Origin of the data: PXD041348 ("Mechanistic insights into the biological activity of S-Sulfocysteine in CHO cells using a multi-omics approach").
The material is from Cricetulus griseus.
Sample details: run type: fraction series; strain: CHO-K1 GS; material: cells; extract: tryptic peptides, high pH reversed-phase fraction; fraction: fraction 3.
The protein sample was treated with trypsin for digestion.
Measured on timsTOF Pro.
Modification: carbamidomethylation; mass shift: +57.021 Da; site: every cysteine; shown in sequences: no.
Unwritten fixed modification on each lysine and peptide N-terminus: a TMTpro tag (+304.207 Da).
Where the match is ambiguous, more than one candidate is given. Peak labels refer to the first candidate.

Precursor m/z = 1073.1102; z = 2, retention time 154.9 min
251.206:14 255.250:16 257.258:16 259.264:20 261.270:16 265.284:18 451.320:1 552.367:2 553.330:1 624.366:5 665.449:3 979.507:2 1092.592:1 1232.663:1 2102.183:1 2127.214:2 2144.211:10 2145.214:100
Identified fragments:
451.320 y1
552.367 y2
553.330 b2
624.366 b3
665.449 y3
979.507 b6
1092.592 b7
2145.214 precursor
Candidates, best first: {"TFAPEEISAMVLTK": 0.90}
Mods: only the fixed ones
Chemical formula: C85[13C]14H163N17[15N]4O28S
Calculated mass: 2144.2048 Da
Share of listed intensity explained: 50%
Bonds covered: 7 of 13
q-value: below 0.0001